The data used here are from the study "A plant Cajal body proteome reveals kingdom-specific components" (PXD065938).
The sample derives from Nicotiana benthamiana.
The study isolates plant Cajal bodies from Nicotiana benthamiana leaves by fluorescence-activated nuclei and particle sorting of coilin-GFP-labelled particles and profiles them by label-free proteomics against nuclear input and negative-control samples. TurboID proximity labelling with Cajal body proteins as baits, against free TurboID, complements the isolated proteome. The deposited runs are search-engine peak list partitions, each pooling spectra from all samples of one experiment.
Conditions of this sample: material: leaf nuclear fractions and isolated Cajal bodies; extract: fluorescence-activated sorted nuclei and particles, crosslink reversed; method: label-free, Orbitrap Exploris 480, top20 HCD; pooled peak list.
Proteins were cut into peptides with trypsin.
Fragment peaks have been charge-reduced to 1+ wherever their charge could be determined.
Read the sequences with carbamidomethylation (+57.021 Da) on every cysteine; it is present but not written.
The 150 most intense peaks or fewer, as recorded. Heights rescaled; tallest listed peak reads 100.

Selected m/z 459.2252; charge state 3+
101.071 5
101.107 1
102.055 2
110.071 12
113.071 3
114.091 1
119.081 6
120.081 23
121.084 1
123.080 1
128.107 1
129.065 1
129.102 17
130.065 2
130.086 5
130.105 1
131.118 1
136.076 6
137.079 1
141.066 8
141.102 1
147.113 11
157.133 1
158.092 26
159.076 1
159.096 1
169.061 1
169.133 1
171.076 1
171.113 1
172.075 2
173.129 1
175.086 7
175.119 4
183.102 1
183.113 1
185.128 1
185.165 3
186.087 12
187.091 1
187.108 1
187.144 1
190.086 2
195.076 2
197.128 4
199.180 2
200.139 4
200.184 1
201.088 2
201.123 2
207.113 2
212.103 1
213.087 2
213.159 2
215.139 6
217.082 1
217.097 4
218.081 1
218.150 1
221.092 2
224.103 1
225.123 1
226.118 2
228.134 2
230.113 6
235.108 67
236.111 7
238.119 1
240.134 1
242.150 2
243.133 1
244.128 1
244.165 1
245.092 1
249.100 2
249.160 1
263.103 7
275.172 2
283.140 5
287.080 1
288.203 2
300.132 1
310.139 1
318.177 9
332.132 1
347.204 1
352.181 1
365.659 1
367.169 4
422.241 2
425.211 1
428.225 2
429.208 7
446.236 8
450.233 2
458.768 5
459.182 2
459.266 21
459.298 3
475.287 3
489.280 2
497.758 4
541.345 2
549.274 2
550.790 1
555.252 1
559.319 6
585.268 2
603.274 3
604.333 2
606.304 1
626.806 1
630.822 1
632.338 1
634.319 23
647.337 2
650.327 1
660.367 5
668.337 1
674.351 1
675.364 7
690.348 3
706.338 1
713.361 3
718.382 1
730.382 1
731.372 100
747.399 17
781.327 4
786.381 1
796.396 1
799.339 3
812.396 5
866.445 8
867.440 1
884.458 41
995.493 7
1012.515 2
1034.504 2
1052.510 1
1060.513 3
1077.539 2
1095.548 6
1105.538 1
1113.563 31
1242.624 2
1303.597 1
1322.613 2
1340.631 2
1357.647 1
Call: DFTQHSTLQGNK
Certainty: 0.99
Modified residues: none | Chemical formula: C58H90N18O21 | Intensity explained: 52% | Bonds covered: 10 of 11 | Measured neutral mass: 1374.654 Da | Stretches of unproven order: G10-N11
Peaks accounted for: y1 at 147.113 | y3 at 318.177 | y4 at 446.236 | y5 at 559.319 | y6 at 660.367 | y7 at 747.399 | y8 at 884.458 | y9 at 1012.515 | y10 at 1113.563 | y11++ at 630.822 | b2 at 263.103 | y1-H2O at 129.102 | y1-NH3 at 130.086 | y2-NH3 at 244.128 | y4-H2O at 428.225 | y4-NH3 at 429.208 | y8-H2O at 866.445 | y9-NH3 at 995.493 | y9-H2O++ at 497.758 | y10-H2O at 1095.548 | y11-H2O at 1242.624 | b2-H2O at 245.092 | b7-H2O at 799.339 | a2 at 235.108 | internal QG-CO at 158.092 | internal QG at 186.087 | internal TL-CO at 187.144 | internal TL-H2O at 197.128 | internal TQ-H2O at 212.103 | internal TL at 215.139 | internal TQ at 230.113 | internal LQ at 242.150 | internal QGN at 300.132 | Imm-Q at 101.071 | Imm-K at 101.107 | Imm-H at 110.071 | Imm-F at 120.081 | Imm-F isotope at 121.084 | y1-H2O isotope at 130.105 | internal QG-CO isotope at 159.096 | internal QG isotope at 187.091 | a2 isotope at 236.111